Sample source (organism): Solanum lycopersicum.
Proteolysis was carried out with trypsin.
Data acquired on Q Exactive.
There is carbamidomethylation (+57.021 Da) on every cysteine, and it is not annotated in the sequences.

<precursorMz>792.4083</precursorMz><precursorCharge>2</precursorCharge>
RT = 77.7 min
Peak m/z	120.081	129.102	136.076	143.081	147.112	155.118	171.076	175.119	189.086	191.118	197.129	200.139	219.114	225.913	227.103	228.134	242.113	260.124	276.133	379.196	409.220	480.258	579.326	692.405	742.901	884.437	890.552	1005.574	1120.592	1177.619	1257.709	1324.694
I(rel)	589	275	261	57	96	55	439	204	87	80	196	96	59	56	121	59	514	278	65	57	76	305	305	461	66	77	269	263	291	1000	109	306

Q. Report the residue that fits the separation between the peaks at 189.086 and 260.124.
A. The observed gap, 71.038, agrees with the residue mass of alanine (A), 71.037.

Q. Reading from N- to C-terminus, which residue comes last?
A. Arginine [R].

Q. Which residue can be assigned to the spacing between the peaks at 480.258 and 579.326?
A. A residue mass of 99.068, that of valine (V), matches the observed gap of 99.068.

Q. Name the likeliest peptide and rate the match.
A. TSAFGDDVVIVAAYR (confidence 0.99)

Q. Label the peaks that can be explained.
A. 120.081 = Imm-F | 136.076 = Imm-Y | 143.081 = int AA | 171.076 = b2-H2O | 175.119 = y1 | 189.086 = b2 | 191.118 = int AF-CO | 219.114 = int AF | 242.113 = b3-H2O | 260.124 = b3 | 276.133 = int AFG | 409.220 = y3 | 480.258 = y4 | 579.326 = y5 | 692.405 = y6 | 890.552 = y8 | 1005.574 = y9 | 1120.592 = y10 | 1177.619 = y11 | 1324.694 = y12

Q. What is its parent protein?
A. acetyl-CoA C-acyltransferase (A0A3Q7I392), residues 95 to 109.